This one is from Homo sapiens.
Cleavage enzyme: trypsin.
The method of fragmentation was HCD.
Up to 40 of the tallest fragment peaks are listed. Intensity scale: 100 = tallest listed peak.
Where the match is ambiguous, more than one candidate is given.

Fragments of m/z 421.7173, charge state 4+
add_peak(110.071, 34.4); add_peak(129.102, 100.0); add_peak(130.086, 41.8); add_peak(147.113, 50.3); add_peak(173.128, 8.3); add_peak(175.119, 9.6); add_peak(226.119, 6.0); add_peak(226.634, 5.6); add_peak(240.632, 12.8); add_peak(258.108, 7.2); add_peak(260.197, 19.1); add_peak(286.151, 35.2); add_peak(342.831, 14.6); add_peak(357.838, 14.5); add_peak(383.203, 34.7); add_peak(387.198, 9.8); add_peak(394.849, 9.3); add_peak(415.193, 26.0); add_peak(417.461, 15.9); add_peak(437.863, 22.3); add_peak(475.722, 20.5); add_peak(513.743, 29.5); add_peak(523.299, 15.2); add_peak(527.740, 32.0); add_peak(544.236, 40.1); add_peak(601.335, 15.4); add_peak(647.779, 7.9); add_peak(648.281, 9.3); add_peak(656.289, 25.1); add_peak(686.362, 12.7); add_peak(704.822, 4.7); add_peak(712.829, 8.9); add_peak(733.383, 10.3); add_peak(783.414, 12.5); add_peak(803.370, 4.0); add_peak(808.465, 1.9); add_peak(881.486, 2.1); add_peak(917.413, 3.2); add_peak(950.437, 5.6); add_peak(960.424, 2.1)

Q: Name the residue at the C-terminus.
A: Lysine [K].

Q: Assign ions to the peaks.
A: y1-18 = 129.102 | y1 = 147.113 | y1-17 = 130.086 | b4 = 544.236 | b2 = 286.151 | imm. H = 110.071 | b8(2+) = 527.740 | b3 = 415.193 | b10(2+) = 656.289 | b10(3+) = 437.863 | y2 = 260.197 | precursor-17(4+) = 417.461 | a3 = 387.198 | b10-17(2+) M+1 = 648.281 | b9(3+) = 394.849 | b11(2+) = 712.829 | b10-17(2+) = 647.779 | int(QE) = 258.108 | b6 = 803.370 | b7 = 917.413 | y7 = 881.486

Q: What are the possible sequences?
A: REEEMKNHQEILK
How sure: firm